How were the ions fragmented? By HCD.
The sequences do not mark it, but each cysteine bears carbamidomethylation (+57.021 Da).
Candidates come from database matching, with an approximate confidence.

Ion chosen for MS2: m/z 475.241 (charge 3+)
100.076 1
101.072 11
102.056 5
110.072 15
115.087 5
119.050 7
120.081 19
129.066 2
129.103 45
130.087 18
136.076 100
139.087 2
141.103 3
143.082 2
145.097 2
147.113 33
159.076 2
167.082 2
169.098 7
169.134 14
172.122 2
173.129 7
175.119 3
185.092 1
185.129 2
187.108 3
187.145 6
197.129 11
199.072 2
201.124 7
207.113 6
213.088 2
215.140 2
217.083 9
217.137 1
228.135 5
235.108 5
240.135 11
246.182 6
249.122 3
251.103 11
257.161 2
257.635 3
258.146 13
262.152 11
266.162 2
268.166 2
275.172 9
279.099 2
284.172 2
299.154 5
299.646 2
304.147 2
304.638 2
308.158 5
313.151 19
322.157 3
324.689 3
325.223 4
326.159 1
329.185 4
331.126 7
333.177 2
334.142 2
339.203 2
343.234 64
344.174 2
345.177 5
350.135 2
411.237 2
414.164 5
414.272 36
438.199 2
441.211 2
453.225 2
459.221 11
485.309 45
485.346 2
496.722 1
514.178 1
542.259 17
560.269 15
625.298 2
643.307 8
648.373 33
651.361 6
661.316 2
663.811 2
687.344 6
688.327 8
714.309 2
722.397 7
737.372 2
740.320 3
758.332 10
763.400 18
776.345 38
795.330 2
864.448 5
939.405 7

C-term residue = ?
Lysine, K.

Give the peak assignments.
115.09 [int. AA-CO], 129.10 [y1-H2O], 130.09 [y1-NH3], 136.08 [immonium Y], 141.10 [int. AP-CO], 143.08 [int. AA], 147.11 [y1], 159.08 [int. GT], 169.10 [int. AP], 169.13 [int. PV-CO], 172.12 [y3++], 197.13 [int. PV], 199.07 [int. TD-H2O], 207.11 [int. YA-CO], 217.08 [int. TD], 235.11 [int. YA], 240.14 [int. AAP], 246.18 [y2], 251.10 [int. DY-CO], 268.17 [int. APV], 279.10 [int. DY], 322.16 [b7-H2O++], 324.69 [y6++], 325.22 [y3-H2O], 331.13 [int. TDGG], 339.20 [int. AAPV], 343.23 [y3], 345.18 [b3], 350.14 [int. DYA], 414.27 [y4], 441.21 [b5-H2O], 459.22 [b5], 485.31 [y5], 496.72 [b10-H2O++], 542.26 [b6-H2O], 560.27 [b6], 643.31 [b7-H2O], 648.37 [y6], 661.32 [b7], 758.33 [b8-H2O], 763.40 [y7], 776.35 [b8], 864.45 [y8], 939.41 [b9]

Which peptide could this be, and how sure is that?
KTDGGTTDYAAPVK
Confidence in the match: almost certain

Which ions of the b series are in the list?
b3, b5, b6, b7, b8 and b9.

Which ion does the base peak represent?
Assignment for m/z 136.076: immonium Y, i.e. the immonium ion of tyrosine.